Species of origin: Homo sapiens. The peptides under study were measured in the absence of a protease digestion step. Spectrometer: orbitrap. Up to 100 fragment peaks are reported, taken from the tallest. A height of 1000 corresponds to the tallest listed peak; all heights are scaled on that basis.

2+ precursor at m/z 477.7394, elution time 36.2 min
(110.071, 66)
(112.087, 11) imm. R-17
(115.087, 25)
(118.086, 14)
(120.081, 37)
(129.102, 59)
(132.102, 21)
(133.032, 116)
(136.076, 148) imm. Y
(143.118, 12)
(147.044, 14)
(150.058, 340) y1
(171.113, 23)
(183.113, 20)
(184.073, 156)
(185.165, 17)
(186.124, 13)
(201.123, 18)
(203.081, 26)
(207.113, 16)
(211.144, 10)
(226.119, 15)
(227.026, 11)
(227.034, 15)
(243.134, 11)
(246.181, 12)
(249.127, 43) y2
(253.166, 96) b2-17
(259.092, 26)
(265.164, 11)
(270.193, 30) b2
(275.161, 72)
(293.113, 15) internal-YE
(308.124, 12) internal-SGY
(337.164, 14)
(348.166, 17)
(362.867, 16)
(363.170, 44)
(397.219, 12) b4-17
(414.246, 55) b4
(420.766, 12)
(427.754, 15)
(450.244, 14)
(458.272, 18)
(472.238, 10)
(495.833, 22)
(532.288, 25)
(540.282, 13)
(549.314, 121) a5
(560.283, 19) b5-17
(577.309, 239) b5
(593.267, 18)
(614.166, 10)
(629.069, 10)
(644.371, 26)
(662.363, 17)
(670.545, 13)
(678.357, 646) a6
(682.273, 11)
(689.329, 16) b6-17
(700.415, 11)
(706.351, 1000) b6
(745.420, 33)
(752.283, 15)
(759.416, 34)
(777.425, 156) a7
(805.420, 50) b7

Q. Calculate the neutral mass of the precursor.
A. Take the m/z, subtract 1.00728, multiply what remains by 2, and you get 953.464 Da.

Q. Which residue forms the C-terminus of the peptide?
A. It is methionine (M).

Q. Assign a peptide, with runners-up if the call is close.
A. {"IRSGYEVM": "near certain, 99%"}

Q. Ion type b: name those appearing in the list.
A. b2, b4, b5, b6 and b7.

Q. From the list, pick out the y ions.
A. y1 and y2.

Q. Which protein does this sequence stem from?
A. CD63 antigen (CD63, P08962), residues 231 to 238.